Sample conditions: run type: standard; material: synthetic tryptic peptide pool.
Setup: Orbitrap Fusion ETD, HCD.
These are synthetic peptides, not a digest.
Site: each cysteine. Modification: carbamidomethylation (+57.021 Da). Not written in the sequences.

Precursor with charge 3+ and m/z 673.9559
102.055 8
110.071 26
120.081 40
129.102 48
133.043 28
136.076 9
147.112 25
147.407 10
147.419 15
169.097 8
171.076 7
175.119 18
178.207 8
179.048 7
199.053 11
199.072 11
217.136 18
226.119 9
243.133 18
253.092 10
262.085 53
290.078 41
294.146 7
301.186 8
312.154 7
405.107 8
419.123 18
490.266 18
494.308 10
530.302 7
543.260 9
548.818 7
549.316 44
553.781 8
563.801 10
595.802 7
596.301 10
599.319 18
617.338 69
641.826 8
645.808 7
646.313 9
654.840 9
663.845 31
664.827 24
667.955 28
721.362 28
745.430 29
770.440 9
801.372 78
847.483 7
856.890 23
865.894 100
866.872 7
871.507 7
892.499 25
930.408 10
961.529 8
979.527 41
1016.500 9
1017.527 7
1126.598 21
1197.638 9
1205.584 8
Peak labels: 175.119 is y(1)+ +R; 530.302 is y(4)+ +NLQ; 617.338 is y(5)+ +S; 745.430 is y(6)+ +K; 892.499 is y(7)+ +F; 979.527 is y(8)+ +S; 490.266 is y(8)++; 1126.598 is y(9)+ +F; 563.801 is y(9)++; 1197.638 is y(10)+ +A; 599.319 is y(10)++; 663.845 is y(11)++ +E; 721.362 is y(12)++ +D; 801.372 is y(13)++ +C; 865.894 is y(14)++ +E; 930.408 is y(15)++ +E; 290.078 is b(2)+ +CE; 419.123 is b(3)+ +E; 961.529 is y(8)-H2O+; 654.840 is y(11)-H2O++; 856.890 is y(14)-H2O++; 133.043 is a(1)+; 262.085 is a(2)+; 667.955 is precursor-H2O+++; 405.107 is internal ECD; 102.055 is imm(E); 120.081 is imm(F)
What it could be:
1. CEECDEAFSFKSNLQR | 99%
Modifications: only the fixed ones | Theoretical neutral mass: 2018.8462 Da | Measured neutral mass: 2018.846 Da | Order not shown by the fragments: N13-Q15